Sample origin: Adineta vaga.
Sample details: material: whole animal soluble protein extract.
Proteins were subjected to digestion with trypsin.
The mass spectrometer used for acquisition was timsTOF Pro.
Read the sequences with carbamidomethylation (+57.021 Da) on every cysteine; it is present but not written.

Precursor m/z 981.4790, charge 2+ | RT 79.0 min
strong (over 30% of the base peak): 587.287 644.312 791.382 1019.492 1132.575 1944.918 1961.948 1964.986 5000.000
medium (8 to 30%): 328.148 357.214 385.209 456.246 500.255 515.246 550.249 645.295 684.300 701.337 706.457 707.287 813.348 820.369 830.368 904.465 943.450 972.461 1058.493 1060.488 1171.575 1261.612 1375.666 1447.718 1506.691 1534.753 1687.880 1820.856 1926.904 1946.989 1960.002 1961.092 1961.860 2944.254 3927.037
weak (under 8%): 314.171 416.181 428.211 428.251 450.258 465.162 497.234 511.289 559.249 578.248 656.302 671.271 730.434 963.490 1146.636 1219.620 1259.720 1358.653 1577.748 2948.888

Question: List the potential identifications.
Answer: AALEAMNELDLFGSNGGPR (prob. 0.99)

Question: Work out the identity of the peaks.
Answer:
314.171: internal ALE
357.214: a4
385.209: b4
428.251: a5
456.246: b5
500.255: y5
587.287: b6
644.312: y7
684.300: b7-NH3
701.337: b7
791.382: y8
813.348: b8-NH3
830.368: b8
904.465: y9
943.450: b9
972.461: precursor-H2O++
1019.492: y10
1058.493: b10
1132.575: y11
1171.575: b11
1261.612: y12
1358.653: b13-NH3
1375.666: b13
1506.691: y14
1577.748: y15
1961.948: precursor

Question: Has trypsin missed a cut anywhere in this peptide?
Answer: Count: 0.